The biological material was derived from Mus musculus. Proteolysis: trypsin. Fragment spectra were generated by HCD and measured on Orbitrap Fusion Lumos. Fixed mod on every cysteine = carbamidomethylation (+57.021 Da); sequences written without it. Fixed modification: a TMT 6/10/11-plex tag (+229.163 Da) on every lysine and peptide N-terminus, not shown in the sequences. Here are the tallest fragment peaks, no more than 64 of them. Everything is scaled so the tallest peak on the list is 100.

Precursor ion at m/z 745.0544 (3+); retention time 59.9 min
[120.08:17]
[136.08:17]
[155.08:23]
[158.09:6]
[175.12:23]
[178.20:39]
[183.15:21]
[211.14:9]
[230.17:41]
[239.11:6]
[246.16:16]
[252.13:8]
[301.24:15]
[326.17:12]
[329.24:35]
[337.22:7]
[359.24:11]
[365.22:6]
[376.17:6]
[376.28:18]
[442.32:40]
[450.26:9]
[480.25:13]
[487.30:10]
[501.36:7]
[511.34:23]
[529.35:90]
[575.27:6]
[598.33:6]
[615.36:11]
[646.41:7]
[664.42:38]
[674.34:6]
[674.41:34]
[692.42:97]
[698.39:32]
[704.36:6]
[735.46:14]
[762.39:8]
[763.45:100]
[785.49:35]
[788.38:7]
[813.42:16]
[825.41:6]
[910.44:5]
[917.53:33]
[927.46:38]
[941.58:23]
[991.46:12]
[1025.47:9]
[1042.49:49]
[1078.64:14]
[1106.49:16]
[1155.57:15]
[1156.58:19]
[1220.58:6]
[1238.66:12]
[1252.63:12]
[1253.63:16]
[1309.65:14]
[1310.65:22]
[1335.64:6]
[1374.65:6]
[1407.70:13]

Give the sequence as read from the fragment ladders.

In neutral form, the 3+ precursor at m/z 745.0544 has a mass of 2232.141 Da.

y ladder from the C-terminus, baseline water + proton = 19.018:
y1 175.12: +156.10 = R
y2 246.16: +71.04 = A
y3 359.24: +113.08 = L/I
y4 487.30: +128.06 = Q
y5 615.36: +128.06 = Q
y6 762.39: +147.03 = M(+15.99)
y8 991.46: +229.07 = a gap (could be D + N, in either order)
y9 1106.49: +115.03 = D
The whole peptide (MH+) lies 1126.66 above the last y ion, matching a gap of unknown composition

b series (read from the N-terminus; start 1.007, a proton):
b1 329.24: +328.23 = V with the terminal +229.16
b2 442.32: +113.08 = L/I
b3 529.35: +87.03 = S
b4 692.42: +163.07 = Y
b5 763.45: +71.03 = A
b7 917.53: +154.08 = a gap (could be G + P, in either order)

The complement of y 1106.49 lies 210.14 from b 917.53: a gap (could be L/I + P, in either order)

From these steps alone: VLSYA[154.08 Da][210.14 Da]D[229.07 Da]M[Oxidation]QQLAR. Any L could be I.

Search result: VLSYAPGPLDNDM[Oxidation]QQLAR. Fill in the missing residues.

154.08 Da is PG, whose residues add up to 154.074.
210.14 Da is PL, whose residues add up to 210.137.
229.07 Da is ND, whose residues add up to 229.070.
Whole peptide: calculated 2232.141 Da, measured 2232.141.

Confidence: 0.99
Assigned peaks: 136.08 is Y immonium, 155.08 is internal PG, 158.09 is y1-17, 175.12 is y1, 183.15 is internal PL-28, 211.14 is internal PL, 230.17 is intact tag, 246.16 is y2, 252.13 is internal PGP, 301.24 is a1, 326.17 is internal PLD, 329.24 is b1, 359.24 is y3, 365.22 is internal PGPL, 442.32 is b2, 480.25 is internal PGPLD, 487.30 is y4, 501.36 is a3, 511.34 is b3-18, 529.35 is b3, 598.33 is y5-17, 615.36 is y5, 664.42 is a4, 674.41 is b4-18, 692.42 is b4, 698.39 is y6-64, 735.46 is a5, 762.39 is y6, 763.45 is b5, 813.42 is y7-64, 917.53 is b7, 927.46 is y8-64, 991.46 is y8, 1042.49 is y9-64, 1106.49 is y9, 1155.57 is y10-64, 1156.58 is y10-64 13C, 1252.63 is y11-64, 1253.63 is y11-64 13C, 1309.65 is y12-64